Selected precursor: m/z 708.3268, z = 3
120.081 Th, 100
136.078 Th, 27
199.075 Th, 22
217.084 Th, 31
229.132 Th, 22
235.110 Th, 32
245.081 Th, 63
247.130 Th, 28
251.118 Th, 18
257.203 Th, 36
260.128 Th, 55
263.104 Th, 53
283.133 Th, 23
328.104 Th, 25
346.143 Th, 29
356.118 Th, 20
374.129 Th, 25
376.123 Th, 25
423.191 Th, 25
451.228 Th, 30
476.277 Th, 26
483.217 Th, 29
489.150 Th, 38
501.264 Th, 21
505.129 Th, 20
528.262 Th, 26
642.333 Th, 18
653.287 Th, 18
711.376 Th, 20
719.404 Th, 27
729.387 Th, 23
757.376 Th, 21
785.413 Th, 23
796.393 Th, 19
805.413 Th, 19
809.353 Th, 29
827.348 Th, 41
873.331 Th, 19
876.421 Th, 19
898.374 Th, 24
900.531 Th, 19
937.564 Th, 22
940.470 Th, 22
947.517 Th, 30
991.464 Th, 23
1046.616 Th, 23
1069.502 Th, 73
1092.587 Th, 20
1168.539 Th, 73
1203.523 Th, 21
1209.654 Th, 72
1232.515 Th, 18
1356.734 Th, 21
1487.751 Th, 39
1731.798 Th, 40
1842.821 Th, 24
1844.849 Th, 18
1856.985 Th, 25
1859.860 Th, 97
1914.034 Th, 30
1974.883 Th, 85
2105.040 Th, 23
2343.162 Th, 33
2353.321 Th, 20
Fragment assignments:
476.277	y4
719.404	y6
947.517	y8
1209.654	y10
1356.734	y11
1487.751	y12
263.104	b2
235.110	a2
376.123	internal-DEM
489.150	internal-DEDE
120.081	immonium F
136.078	immonium Y
Suggested sequence: FDEDEMFYVDLDKKETV (confidence 0.90)
Error: +6.3 ppm | Cleavages seen: 7 of 16 | Taxon: Homo sapiens | Observed mass: 2121.959 Da | Residues the ladder does not order: F1-D2, E3-E5, Y8-V9, D10-L11, D12-K13, K14-V17

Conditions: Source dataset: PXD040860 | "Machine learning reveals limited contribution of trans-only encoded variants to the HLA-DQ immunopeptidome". The sample derives from Homo sapiens. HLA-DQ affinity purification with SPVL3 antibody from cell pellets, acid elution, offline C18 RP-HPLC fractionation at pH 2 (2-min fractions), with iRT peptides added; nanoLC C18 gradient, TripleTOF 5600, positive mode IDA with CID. Conditions of this sample: run type: fraction series; strain: IHW09031; material: HLA-homozygous B lymphoblastoid cells; medium: RPMI with 15% fetal bovine serum and sodium pyruvate; extract: HLA-DQ-bound peptides (SPVL3 antibody affinity eluate); fraction: RP-HPLC fraction 23. The samples were not digested with a protease. Analysis was carried out on TripleTOF 5600.